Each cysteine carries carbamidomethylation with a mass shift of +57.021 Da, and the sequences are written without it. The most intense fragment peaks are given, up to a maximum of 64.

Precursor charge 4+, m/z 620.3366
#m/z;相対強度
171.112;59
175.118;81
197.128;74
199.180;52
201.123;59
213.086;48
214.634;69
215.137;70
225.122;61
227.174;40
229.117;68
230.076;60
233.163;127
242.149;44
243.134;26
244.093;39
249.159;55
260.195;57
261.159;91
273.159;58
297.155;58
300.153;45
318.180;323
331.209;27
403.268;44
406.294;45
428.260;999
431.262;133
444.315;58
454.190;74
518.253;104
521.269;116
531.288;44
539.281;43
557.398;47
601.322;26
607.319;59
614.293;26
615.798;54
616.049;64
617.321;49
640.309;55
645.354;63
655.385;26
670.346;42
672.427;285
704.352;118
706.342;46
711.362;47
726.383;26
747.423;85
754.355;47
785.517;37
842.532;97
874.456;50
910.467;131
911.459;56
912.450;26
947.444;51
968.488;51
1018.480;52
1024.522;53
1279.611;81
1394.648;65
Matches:
  GLFIIDPDGVIMHSTINNLPVGR - 90%
Modified residues: none
Error: +2.9 ppm
Share of listed intensity explained: 39%
Order not fixed by the main ion series: G1-L2, I5-D6, P7-V10, I11-N17, N18-L19, V21-G22
Matched peaks: b(2) 171.112 | y(1) 175.118 | y(4)^2 214.634 | b(3) 318.180 | y(3) 331.209 | a(4) 403.268 | y(4) 428.260 | b(4) 431.262 | y(17)^3 607.319 | y(6) 655.385 | y(13)^2 726.383 | y(17)^2 910.467 | y(19)^2 1024.522

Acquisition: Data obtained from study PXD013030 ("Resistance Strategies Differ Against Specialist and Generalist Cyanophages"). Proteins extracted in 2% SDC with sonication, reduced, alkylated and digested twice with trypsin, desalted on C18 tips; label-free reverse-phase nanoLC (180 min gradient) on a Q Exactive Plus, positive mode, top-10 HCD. The sample: organism: Synechococcus; treatment: cyanophage infection. Peptides were generated by digestion with trypsin. Fragmentation by HCD.